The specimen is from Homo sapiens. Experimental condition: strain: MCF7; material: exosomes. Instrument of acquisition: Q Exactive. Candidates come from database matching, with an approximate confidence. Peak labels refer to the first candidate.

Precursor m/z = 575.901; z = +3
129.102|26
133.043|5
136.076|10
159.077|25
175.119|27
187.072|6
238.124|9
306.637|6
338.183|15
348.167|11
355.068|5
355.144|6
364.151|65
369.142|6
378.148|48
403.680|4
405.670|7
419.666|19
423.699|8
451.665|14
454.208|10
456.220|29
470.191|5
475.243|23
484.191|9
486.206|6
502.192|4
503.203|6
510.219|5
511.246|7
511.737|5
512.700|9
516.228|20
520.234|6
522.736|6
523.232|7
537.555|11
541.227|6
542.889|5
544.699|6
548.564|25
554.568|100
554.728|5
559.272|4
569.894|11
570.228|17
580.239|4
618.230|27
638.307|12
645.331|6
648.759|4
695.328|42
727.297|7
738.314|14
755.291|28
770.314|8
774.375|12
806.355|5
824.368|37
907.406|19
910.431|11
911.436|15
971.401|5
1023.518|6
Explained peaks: y1 +R 175.119, y2 +Y 338.183, y3 +H 475.243, y3^2+ 238.124, y4 +Y 638.307, y5 +G 695.328, y5^2+ 348.167, y6 +E 824.368, y7 +M[+15.9949] 971.401, y7^2+ 486.206, y11^2+ 770.314, y12^3+ +A 537.555, b2 +DA 187.072, b4 +C[+57.0215]R 503.203, b5 +D 618.230, b6 +H 755.291, b6^2+ 378.148, b7^2+ +M[+15.9949] 451.665, b9^2+ +EG 544.699, y6-H2O 806.355, y6-H2O^2+ 403.680, y7-CH4SO 907.406, y7-CH4SO^2+ 454.208, y11-CH4SO^2+ 738.314, b6-H2O^2+ 369.142, a2 159.077, a6 727.297, precursor-CH4SO^3+ 554.568, precursor-H2O^3+ 569.894, precursor-NH3^3+ 570.228, imm(C(cam)) 133.043, imm(Y) 136.076
What it could be:
#1 DAC[+57.0215]RDHM[+15.9949]EGYHYR | very strong
Formula: C70H100N24O24S2 | Calculated mass: 1724.6784 Da | Bond coverage: 11 of 12 | From protein: Trophoblast glycoprotein (TPBG, Q13641) | Location: 390-402 | Protein's organism: Homo sapiens